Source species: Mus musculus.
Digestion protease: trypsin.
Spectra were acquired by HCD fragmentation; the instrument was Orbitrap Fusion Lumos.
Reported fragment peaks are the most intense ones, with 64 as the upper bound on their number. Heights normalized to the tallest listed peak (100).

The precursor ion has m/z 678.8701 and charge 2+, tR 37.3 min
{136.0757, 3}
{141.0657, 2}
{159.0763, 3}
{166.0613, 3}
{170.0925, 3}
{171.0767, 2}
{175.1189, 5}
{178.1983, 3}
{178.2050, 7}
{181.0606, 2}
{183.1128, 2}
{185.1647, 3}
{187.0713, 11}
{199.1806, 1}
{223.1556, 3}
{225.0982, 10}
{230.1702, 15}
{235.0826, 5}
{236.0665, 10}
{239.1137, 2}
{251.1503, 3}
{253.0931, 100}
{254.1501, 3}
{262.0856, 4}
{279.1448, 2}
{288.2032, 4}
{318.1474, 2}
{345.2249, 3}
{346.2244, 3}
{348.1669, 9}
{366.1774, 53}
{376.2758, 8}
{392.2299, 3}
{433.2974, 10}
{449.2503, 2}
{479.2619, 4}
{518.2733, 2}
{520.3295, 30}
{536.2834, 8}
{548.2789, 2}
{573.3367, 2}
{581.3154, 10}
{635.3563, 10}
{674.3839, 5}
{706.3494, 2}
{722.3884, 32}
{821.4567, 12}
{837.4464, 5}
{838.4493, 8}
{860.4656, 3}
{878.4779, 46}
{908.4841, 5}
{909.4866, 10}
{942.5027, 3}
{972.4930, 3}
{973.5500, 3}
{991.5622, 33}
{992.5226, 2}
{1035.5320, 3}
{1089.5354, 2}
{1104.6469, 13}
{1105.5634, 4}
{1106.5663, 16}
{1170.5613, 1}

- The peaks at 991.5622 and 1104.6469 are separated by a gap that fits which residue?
  Peak-to-peak difference 113.0847; matches leucine or isoleucine (L/I), residue mass 113.0841.

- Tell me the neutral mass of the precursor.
  1355.726 Da. Working: subtract the proton mass 1.00728 from the m/z, then multiply by 2.

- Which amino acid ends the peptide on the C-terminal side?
  Lysine (K)

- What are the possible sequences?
  1) DHLLGVSDSGK(tmt) | very strong

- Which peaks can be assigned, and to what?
  y1 376.2758, y2 433.2974, y3 520.3295, y6 821.4567, y7 878.4779, y8 991.5622, y9 1104.6469, b2 253.0931, b3 366.1774, b4 479.2619, b5 536.2834, b6 635.3563, b7 722.3884, y7-H2O 860.4656, y8-H2O 973.5500, b2-H2O 235.0826, b3-H2O 348.1669, b5-H2O 518.2733, a2 225.0982, int. HL-CO 223.1556, int. HL 251.1503, whole tag 230.1702

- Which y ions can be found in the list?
  y1, y2, y3, y6, y7, y8 and y9.